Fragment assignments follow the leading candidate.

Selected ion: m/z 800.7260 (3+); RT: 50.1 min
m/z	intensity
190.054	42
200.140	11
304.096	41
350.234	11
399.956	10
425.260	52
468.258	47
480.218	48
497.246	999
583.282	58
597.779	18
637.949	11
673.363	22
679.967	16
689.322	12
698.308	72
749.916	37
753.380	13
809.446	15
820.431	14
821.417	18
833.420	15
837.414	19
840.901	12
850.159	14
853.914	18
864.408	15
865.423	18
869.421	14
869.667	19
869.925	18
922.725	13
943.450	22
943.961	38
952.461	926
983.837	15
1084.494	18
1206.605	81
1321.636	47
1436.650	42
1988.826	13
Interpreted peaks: 673.363 (y6), 820.431 (y7 +F), 1206.605 (y11), 1321.636 (y12 +D), 952.461 (y17 2+), 497.246 (b5), 597.779 (b11 2+), 864.408 (b16 2+), 943.450 (y17-H2O 2+), 480.218 (b5-NH3), 689.322 (b13-NH3 2+), 468.258 (internal DPRV), 583.282 (internal PRVDD), 698.308 (internal PRVDDD)
Ranked matches: {"RGAPDPRVDDDSLGEFPVTNSR": 0.90}
PTMs: none; Share of listed intensity explained: 81%; Organism: Homo sapiens; Observed mass: 2399.156 Da

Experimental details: The sample analysed here came from Homo sapiens. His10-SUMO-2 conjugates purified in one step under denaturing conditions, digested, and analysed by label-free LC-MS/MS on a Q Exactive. The sample: strain: U2OS; treatment: hydroxyurea; time: 2 h; extract: His10-SUMO-2 conjugate purification (denaturing). Enzyme used for proteolysis: trypsin. The peptide ions were fragmented by HCD.